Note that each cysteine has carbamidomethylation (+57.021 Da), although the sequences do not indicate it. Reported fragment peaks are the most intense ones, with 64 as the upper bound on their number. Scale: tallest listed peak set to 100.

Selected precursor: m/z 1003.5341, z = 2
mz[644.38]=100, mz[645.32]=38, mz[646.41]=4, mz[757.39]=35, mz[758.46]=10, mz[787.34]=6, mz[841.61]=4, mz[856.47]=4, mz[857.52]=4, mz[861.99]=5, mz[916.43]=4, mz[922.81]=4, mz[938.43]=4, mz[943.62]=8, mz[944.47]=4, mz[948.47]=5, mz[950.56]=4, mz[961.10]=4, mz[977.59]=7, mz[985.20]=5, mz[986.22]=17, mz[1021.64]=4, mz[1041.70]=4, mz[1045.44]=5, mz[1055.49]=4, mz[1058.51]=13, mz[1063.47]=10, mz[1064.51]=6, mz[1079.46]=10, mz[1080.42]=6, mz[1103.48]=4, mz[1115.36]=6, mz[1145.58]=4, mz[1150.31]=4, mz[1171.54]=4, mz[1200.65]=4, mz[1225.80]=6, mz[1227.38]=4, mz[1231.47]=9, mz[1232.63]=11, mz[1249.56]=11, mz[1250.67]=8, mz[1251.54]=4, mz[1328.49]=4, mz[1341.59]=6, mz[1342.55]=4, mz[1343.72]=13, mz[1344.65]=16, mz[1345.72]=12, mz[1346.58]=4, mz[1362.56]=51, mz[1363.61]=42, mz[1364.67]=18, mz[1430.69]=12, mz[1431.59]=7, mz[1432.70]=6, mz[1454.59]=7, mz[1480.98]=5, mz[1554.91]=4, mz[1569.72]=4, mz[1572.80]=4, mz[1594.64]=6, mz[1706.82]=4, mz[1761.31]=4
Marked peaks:
m/z 644.38: y6
m/z 645.32: y6 iso1
m/z 757.39: y7
m/z 758.46: y7 iso1
m/z 856.47: y8
m/z 943.62: y9
m/z 944.47: y9 iso1
m/z 948.47: b8
m/z 1045.44: b9-H2O
m/z 1058.51: y10
m/z 1063.47: b9
m/z 1064.51: b9 iso1
m/z 1171.54: y11
m/z 1231.47: b11-H2O
m/z 1249.56: b11
m/z 1250.67: b11 iso1
m/z 1343.72: y13
m/z 1344.65: b12-H2O
m/z 1345.72: b12-H2O iso1
m/z 1362.56: b12
m/z 1363.61: b12 iso1
m/z 1430.69: y14
m/z 1431.59: y14 iso1
m/z 1554.91: b14-H2O
m/z 1572.80: b14
m/z 1706.82: y16
Proposed peptides:
* LWIYSGDLDSVIPLTGTR	very strong, 99%
Mods: none | Monoisotopic mass: 2005.0520 Da | Error: +0.8 ppm | Matched intensity: 67% | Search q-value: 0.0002 | Protein match: Carboxypeptidase (KP509_17G021700, A0A8T2SWI2) | Protein's organism: Ceratopteris richardii | Residues whose order the peaks leave open: L1-W2, I3-Y4, G6-D7, P13-L14, T15-R18

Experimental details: The specimen is from Ceratopteris richardii. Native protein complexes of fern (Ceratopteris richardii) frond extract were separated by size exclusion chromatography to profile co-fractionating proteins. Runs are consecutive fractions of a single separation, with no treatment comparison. Recorded for this sample: run type: fraction series; material: frond extract; extract: native extract, size exclusion chromatography. Proteolysis was carried out with trypsin. Which instrument? Orbitrap Fusion. Fragment masses are of low resolution, good to about 0.5 m/z.